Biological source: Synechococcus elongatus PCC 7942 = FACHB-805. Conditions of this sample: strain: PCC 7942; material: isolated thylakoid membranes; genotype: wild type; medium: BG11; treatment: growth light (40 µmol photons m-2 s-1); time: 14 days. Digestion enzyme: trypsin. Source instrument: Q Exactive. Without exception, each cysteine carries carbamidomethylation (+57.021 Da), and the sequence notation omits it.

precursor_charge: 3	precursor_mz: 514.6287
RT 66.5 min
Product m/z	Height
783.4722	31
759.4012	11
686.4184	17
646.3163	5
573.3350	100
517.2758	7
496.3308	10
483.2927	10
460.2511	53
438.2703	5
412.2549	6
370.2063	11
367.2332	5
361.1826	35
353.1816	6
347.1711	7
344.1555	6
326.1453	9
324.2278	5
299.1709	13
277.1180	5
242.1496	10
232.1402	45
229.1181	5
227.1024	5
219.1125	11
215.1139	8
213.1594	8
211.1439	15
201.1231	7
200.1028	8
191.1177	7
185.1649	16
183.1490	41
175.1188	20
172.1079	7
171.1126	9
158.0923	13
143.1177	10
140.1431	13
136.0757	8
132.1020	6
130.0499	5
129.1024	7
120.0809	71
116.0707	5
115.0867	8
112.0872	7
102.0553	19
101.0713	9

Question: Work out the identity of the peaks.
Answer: y(1) (175.12), y(2) (232.14), y(3) (361.18), y(4) (460.25), y(5) (573.34), y(6) (686.42), y(7) (783.47), b(2) (171.11), b(4) (412.25), b(5) (483.29), b(7) (759.40), y(1)-NH3 (158.09), y(2)-NH3 (215.11), y(3)-NH3 (344.16), a(2) (143.12), internal QA-CO (172.11), internal PI-CO (183.15), internal LV-CO (185.16), internal AF-CO (191.12), internal QA (200.10), internal VE-CO (201.12), internal PI (211.14), internal LV (213.16), internal AF (219.11), internal EP (227.10), internal VE (229.12), internal IQ (242.15), internal FE (277.12), internal GIQ (299.17), internal PIL (324.23), internal QAF (347.17), internal GIQA (370.21), immonium Q (101.07), immonium E (102.06), immonium R-NH3 (112.09), immonium F (120.08)

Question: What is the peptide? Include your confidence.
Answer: LGIQAFEPILVEGR - almost certain